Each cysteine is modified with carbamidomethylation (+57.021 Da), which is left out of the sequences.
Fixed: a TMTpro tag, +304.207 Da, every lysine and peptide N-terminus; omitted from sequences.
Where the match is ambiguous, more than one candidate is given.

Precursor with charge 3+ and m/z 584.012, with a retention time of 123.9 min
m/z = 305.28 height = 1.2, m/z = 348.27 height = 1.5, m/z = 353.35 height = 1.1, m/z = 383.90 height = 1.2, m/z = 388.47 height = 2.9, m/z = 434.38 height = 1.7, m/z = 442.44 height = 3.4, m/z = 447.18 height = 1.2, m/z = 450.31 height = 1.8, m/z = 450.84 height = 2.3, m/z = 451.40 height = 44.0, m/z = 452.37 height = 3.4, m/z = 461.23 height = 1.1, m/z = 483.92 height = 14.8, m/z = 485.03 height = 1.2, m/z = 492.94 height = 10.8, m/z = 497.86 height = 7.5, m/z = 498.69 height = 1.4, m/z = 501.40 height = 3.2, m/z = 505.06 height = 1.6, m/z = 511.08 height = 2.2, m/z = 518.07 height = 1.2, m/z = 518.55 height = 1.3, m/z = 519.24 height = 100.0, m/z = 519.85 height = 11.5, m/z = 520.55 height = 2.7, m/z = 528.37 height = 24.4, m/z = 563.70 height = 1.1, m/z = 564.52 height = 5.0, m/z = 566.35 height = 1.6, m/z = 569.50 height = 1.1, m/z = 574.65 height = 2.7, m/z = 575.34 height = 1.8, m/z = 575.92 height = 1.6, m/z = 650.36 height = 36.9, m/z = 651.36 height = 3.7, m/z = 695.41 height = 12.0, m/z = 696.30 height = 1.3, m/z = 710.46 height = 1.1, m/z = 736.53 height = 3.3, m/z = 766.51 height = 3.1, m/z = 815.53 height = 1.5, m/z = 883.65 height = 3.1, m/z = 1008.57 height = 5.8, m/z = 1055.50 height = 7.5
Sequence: NIFGFTALMK
Match confidence: 0.98
Could also be: none in contention
Modified residues: only the fixed ones | Intensity explained: 79% | Bonds covered: 5 of 9 | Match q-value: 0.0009 | Protein: Ankyrin repeat domain-containing protein 33B (Ankrd33b, Q3U0L2) | Measured neutral mass: 1749.014 Da | Residues whose order the peaks leave open: N1-G4, L8-M9
Ions assigned:
ion	m/z
b7-H2O^2	519.24
y1	451.40
b9^2	650.36
b7^2	528.37
b6-H2O^2	483.92
y3	695.41
b6^2	492.94
b7	1055.50
y2-H2O	564.52
y1 M+1	452.37
b5^2	442.44
b4	736.53
y4	766.51
b5	883.65
y3 M+1	696.30

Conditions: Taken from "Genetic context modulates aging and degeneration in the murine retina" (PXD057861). This one is from Mus musculus. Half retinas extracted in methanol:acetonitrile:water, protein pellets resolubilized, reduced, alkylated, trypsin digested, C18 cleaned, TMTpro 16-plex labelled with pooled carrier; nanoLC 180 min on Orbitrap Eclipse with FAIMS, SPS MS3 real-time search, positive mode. Cleavage enzyme: trypsin. Mass spectrometer Orbitrap Eclipse, fragmentation CID. Low-resolution MS/MS; allow 0.5 m/z on fragment masses.